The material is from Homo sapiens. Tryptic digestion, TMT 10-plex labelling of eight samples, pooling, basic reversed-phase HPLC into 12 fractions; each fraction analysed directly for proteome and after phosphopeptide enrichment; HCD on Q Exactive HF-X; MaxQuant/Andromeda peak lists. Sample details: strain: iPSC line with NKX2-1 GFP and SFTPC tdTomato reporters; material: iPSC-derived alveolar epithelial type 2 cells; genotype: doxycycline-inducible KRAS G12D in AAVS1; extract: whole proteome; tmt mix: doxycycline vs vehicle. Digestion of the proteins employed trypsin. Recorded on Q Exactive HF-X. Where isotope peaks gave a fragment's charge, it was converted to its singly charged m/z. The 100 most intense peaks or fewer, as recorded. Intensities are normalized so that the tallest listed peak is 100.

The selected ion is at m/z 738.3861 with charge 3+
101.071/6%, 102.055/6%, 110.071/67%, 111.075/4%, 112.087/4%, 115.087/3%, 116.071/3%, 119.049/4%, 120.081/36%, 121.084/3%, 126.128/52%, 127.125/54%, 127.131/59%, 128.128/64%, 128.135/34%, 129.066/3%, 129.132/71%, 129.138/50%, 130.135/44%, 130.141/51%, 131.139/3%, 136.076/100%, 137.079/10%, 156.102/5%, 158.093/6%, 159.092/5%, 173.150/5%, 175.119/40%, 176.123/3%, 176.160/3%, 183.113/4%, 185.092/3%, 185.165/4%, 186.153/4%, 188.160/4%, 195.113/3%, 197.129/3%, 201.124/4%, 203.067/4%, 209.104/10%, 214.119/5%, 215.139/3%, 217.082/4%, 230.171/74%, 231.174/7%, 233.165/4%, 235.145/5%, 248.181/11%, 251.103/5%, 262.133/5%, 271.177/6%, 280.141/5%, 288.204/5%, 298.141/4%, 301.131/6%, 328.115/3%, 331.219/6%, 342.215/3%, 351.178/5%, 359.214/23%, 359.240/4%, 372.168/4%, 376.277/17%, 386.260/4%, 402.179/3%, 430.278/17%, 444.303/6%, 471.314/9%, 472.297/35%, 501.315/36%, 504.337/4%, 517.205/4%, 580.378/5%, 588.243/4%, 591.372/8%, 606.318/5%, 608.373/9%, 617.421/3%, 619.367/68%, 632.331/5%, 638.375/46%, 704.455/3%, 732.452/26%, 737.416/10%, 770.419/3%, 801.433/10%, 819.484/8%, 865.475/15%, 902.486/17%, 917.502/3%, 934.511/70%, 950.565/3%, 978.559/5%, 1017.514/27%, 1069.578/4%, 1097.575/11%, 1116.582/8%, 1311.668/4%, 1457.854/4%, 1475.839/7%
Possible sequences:
1. (tmt)-ELFISDYVDTYHAAALR, 0.99
Modifications: a TMT 6/10/11-plex tag on the N-terminus; Monoisotopic mass: 2212.1367 Da; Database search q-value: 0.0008; Organism: Homo sapiens; Observed mass: 2212.136 Da; Residues the ladder does not order: none
Interpreted peaks: imm(E) (102.055), imm(H) (110.071), imm(H) isotope (111.075), imm(R-NH3) (112.087), imm(F) (120.081), imm(F) isotope (121.084), reporter ion (126.128), reporter ion (127.125), reporter ion (127.131), reporter ion (128.128), reporter ion (128.135), reporter ion (129.132), reporter ion (129.138), reporter ion (130.135), reporter ion (130.141), reporter ion (131.139), imm(Y) (136.076), imm(Y) isotope (137.079), y1-NH3 (158.093), y1 (175.119), y1 isotope (176.123), internal-IS-H2O (183.113), internal-IS (201.124), internal-SD (203.067), internal-HA (209.104), internal-AAA (214.119), internal-DT (217.082), whole tag (230.171), whole tag isotope (231.174), y2-NH3 (271.177), internal-HAA (280.141), y2 (288.204), internal-YH (301.131), a1 (331.219), y3-NH3 (342.215), internal-HAAA (351.178), b1 (359.214), y3 (359.240), internal-YHA (372.168), internal-TYH (402.179), y4 (430.278), a2 (444.303), b2 (472.297), y5 (501.315), internal-DTYH (517.205), a3 (591.372), b3 (619.367), y6 (638.375), a4 (704.455), b4 (732.452), y7 (801.433), b5 (819.484), y8 (902.486), b6 (934.511), y9 (1017.514), a7 (1069.578), b7 (1097.575), y10 (1116.582), b9 (1311.668)